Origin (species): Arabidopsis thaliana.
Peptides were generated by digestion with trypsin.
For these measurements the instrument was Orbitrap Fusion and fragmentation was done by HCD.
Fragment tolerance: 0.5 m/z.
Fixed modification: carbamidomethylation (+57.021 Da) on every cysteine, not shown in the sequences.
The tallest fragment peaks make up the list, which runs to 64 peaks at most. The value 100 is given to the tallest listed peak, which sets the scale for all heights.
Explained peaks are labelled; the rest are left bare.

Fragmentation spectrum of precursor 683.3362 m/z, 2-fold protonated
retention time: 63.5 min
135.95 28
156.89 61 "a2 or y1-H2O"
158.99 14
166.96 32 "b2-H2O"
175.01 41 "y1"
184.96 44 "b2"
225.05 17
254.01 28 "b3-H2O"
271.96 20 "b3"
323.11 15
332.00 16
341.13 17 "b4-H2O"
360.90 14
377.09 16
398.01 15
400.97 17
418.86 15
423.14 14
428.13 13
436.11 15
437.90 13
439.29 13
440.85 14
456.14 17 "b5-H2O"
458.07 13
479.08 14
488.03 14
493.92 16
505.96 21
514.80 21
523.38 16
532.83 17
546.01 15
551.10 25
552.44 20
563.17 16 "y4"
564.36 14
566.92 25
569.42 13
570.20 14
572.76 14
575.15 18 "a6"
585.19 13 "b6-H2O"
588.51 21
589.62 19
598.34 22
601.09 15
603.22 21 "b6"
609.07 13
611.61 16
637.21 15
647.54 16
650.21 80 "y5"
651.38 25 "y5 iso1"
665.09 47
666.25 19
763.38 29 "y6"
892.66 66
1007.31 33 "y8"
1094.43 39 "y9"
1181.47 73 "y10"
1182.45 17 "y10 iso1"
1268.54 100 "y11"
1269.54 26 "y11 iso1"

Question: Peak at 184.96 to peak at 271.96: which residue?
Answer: Observed 87.00, residue mass 87.03, matched to serine (S).

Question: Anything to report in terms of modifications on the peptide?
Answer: Modifications to report: none.

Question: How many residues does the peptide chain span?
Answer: 12 residues.

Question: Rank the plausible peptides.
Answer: PSSSDEISQFLR
Confidence in the match: firm
Not ruled out: none

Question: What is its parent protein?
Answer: Transcription factor SPATULA (SPT, Q9FUA4), residues 43 to 54; it is shared, with other genes numbering 2.

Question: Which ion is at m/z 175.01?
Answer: That's y1 at m/z 175.01, in other words the last residue (R), charge 1+.